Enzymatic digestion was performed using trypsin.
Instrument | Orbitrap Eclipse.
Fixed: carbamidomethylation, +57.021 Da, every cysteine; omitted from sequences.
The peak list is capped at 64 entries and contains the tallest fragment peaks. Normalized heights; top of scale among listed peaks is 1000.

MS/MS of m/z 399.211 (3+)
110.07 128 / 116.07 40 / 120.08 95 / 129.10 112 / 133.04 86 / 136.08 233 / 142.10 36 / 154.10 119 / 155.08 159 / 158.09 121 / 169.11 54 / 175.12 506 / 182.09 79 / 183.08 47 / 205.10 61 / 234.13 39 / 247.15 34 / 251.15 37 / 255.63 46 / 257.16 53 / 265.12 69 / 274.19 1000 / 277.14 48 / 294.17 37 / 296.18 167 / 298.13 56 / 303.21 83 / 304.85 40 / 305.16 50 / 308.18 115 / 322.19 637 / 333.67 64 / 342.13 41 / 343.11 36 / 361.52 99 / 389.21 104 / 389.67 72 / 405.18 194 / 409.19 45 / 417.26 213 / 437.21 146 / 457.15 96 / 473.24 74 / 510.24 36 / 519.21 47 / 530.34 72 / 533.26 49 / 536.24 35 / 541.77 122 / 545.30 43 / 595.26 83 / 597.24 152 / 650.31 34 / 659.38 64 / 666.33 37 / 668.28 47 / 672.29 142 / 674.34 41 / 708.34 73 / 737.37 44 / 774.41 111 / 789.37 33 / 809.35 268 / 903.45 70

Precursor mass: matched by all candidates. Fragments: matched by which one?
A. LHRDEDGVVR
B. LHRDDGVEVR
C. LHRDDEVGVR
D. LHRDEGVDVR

Select D (LHRDEGVDVR). Totals of matched b and y ions: 8 for A, 7 for B, 7 for C and 10 for D.

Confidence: 99%
Explained peaks:
110.07: imm H
158.09: y1-NH3
175.12: y1
251.15: b2
257.16: y2-NH3
274.19: y2
361.52: y9^3+
389.21: y3
409.19: internal HRD
473.24: y8^2+
533.26: y9-NH3^2+
541.77: y9^2+
545.30: y5
674.34: y6
708.34: b6
789.37: y7
Apparently also in the isolation window: KYEDEINKR [z=3] - y2 303.21, y3 417.26, y4 530.34, b4 536.24, y5 659.38, y6 774.41